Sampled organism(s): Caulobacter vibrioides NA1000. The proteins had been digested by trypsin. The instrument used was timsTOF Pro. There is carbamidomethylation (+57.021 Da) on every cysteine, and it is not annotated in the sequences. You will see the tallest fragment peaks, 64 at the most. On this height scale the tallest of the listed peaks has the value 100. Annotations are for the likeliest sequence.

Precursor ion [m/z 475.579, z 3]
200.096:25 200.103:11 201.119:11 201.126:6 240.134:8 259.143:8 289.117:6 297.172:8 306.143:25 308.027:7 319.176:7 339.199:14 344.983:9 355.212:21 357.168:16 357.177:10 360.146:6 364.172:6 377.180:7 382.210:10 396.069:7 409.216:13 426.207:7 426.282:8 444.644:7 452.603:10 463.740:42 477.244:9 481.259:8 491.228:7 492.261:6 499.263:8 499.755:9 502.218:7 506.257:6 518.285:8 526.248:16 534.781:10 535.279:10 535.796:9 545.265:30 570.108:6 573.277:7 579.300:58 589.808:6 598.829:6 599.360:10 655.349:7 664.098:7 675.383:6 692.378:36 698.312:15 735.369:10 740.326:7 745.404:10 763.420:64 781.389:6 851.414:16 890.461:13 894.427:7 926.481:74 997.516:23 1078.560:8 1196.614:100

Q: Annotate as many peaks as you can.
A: 355.21 is y3 +HAK; 492.26 is y4 +H; 579.30 is y5 +S; 692.38 is y6 +I; 763.42 is y7 +A; 382.21 is y7++; 926.48 is y8 +Y; 463.74 is y8++; 997.52 is y9 +A; 499.26 is y9++; 534.78 is y10++ +A; 1196.61 is y12 +GA; 655.35 is y13++ +L; 357.18 is b4; 745.40 is y7-H2O; 589.81 is y12-H2O++; 201.13 is a2; 200.10 is GAA internal; 306.14 is AAY internal; 377.18 is AAAY internal; 409.22 is AISH internal; 535.28 is y10++ iso1

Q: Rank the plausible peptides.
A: DLGAAAYAISHHAK
Reliability: 99%

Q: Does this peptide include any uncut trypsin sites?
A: Missed sites: 0.

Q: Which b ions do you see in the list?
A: b4.

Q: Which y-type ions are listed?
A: y3, y4, y5, y6, y7, y8, y9, y10, y12 and y13.

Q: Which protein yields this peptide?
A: FAD-dependent dehydrogenase (CCNA_01490, A0A0H3C7H0), residues 317 to 330.